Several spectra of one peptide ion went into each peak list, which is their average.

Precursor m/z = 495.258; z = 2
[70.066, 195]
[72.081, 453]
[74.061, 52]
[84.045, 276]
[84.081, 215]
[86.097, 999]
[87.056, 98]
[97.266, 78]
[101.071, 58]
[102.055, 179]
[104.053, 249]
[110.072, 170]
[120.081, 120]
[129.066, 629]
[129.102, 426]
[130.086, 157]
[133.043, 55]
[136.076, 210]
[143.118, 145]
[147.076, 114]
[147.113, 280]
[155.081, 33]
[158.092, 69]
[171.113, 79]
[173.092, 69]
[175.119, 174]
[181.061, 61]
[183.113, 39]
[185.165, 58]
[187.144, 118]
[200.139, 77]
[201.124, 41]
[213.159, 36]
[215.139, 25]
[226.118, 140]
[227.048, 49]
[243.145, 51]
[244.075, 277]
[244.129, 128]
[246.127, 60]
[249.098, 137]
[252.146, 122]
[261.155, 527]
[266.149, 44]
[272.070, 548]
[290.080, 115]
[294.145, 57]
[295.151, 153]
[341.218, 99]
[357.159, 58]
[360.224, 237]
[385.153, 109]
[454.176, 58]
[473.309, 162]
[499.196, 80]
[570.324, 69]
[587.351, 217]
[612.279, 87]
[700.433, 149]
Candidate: EC(cam)LNLVNK (prob. 0.99)
PTMs: carbamidomethylation on C2; Molecular formula: C41H72N12O14S; Theoretical neutral mass: 988.5012 Da; Bond coverage: 6 of 7; Source protein: Cyclic di-GMP phosphodiesterase PdeL (pdeL, P21514); Stretches of unproven order: E1-C2
Matched peaks: Imm-V at 72.08; Imm-E-H2O at 84.05; Imm-K-NH3 at 84.08; Imm-L/I at 86.10; Imm-N at 87.06; a1 at 102.06; y1-H2O at 129.10; y1-NH3 at 130.09; Imm-C(cam) at 133.04; y1 at 147.11; LV-CO internal at 185.17; LV internal at 213.16; y2-H2O at 243.15; y2-NH3 at 244.13; y2 at 261.16; b2-H2O at 272.07; b2 at 290.08; LNL internal at 341.22; y3 at 360.22; b3-H2O at 385.15; y4 at 473.31; b4-H2O at 499.20; y5-NH3 at 570.32; y5 at 587.35; b5-H2O at 612.28; y6 at 700.43

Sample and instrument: The biological source of the sample is Escherichia coli. Ion dissociation was performed by HCD.